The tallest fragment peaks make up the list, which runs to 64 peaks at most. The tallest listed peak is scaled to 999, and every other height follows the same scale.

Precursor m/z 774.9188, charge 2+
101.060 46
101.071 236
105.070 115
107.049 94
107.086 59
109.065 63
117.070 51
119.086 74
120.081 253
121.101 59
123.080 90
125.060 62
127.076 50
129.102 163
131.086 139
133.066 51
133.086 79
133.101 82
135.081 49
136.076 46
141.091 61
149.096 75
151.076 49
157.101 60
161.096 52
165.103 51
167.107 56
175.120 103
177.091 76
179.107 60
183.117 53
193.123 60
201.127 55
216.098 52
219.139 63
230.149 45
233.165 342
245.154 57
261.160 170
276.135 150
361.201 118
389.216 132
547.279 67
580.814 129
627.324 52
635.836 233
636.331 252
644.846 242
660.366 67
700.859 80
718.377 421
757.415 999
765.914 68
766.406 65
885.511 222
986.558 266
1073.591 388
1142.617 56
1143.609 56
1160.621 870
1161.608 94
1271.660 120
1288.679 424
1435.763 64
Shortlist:
#1 IFQSSTKPLWWR (confidence 99%)
Theoretical neutral mass: 1547.8249 Da | Error: -1.2 ppm | Explained intensity: 73% | Backbone bonds with an ion: 11 of 11 | Protein's organism: Saccharomyces cerevisiae | Order not fixed by the main ion series: none
Assigned peaks: 101.071 Q immonium, 120.081 F immonium, 175.120 y1, 216.098 int QS, 230.149 int TK, 233.165 a2, 261.160 b2, 276.135 int FQ, 361.201 y2, 389.216 b3, 547.279 y3, 580.814 y9 2+, 635.836 y10-H2O 2+, 636.331 y10-NH3 2+, 644.846 y10 2+, 660.366 y4, 718.377 y11 2+, 757.415 y5, 765.914 p-H2O 2+, 766.406 p-NH3 2+, 885.511 y6, 986.558 y7, 1073.591 y8, 1142.617 y9-H2O, 1143.609 y9-NH3, 1160.621 y9, 1271.660 y10-NH3, 1288.679 y10, 1435.763 y11

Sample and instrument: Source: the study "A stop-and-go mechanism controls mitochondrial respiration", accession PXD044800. Sampled organism(s): Saccharomyces cerevisiae. The sample: material: mitochondria. Proteolytic enzyme: trypsin. Note that the instrument was Orbitrap Exploris 480.